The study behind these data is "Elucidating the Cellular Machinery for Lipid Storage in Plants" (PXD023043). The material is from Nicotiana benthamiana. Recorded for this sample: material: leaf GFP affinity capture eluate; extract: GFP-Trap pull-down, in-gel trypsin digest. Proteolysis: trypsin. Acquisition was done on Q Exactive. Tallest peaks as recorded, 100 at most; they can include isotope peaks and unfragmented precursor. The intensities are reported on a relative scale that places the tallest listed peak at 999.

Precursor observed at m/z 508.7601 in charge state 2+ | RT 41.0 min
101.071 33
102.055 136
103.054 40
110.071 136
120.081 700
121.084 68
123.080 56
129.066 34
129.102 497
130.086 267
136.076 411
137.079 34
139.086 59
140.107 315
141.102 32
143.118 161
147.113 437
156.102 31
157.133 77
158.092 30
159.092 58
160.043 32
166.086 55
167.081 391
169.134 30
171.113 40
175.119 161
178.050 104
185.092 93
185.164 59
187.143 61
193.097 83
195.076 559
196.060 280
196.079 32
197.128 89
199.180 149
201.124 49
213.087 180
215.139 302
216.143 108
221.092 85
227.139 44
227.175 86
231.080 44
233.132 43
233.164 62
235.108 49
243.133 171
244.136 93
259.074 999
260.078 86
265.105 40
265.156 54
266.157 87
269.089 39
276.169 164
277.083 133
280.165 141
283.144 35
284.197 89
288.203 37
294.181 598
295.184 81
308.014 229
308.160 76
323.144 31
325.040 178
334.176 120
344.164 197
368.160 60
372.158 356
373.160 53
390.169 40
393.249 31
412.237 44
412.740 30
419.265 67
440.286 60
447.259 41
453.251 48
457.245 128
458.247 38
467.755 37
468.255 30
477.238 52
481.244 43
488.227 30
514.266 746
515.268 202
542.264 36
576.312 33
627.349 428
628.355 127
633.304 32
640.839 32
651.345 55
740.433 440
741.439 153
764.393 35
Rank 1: EM(ox)LLGYFK
Estimated confidence: almost certain, 99%
Mods: oxidation on M2
Elemental formula: C48H73N9O13S
Intensity explained: 60%
Labelled peaks: 147.11 is y1; 294.18 is y2; 457.25 is y3; 514.27 is y4; 627.35 is y5; 740.43 is y6; 277.08 is b2; 390.17 is b3; 129.10 is y1-H2O; 130.09 is y1-NH3; 276.17 is y2-H2O; 213.09 is b2-CH4SO; 259.07 is b2-H2O; 372.16 is b3-H2O; 542.26 is b5-H2O; 102.06 is a1; 143.12 is internal-LG-CO; 171.11 is internal-LG; 193.10 is internal-GY-CO; 199.18 is internal-LL-CO; 221.09 is internal-GY; 227.18 is internal-LL; 284.20 is internal-LLG; 334.18 is internal-LGY; 368.16 is internal-GYF; 447.26 is internal-LLGY; 481.24 is internal-LGYF; 120.08 is imm(F); 136.08 is imm(Y); 121.08 is imm(F) iso1; 137.08 is imm(Y) iso1; 260.08 is b2-H2O iso1; 295.18 is y2 iso1; 373.16 is b3-H2O iso1; 458.25 is y3 iso1; 515.27 is y4 iso1; 628.36 is y5 iso1; 741.44 is y6 iso1